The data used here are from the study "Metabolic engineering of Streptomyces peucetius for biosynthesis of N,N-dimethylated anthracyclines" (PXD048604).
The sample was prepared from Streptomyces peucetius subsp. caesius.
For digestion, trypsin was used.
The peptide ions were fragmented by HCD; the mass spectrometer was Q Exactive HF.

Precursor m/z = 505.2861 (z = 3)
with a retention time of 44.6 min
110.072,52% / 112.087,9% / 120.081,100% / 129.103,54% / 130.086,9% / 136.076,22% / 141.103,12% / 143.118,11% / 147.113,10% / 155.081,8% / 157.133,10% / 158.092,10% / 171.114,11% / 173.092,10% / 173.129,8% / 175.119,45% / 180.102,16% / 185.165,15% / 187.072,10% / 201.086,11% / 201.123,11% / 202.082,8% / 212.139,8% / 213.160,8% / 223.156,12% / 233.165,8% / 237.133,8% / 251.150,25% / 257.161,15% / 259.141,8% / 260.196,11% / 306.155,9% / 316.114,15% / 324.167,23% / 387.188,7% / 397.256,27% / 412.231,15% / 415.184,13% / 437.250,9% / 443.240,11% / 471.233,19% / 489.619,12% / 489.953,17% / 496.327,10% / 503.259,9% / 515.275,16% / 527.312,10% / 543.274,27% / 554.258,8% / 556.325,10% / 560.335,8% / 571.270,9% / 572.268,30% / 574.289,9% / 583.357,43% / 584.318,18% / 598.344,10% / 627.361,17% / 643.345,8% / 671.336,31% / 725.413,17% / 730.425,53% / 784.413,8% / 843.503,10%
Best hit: AK(cam)AEDVLFSVHLK
Confidence: tentative, 40%
Lower-ranked matches: (cam)-AKAEDVLFSVHLK - speculative, 30%
The site of the modification is ambiguous.
Observed mass: 1512.836 Da
Fragment matches for the first candidate: 147.113 (y1) | 260.196 (y2) | 397.256 (y3) | 496.327 (y4) | 583.357 (y5) | 730.425 (y6) | 843.503 (y7) | 257.161 (b2) | 572.268 (b5) | 671.336 (b6) | 784.413 (b7) | 129.103 (y1-H2O) | 130.086 (y1-NH3) | 120.081 (b2-H2O 2+) | 554.258 (b5-H2O) | 643.345 (a6) | 306.155 (internal SVH-H2O) | 316.114 (internal AED) | 324.167 (internal SVH) | 415.184 (internal AEDV) | 437.250 (internal SVHL) | 471.233 (internal FSVH) | 110.072 (imm(H))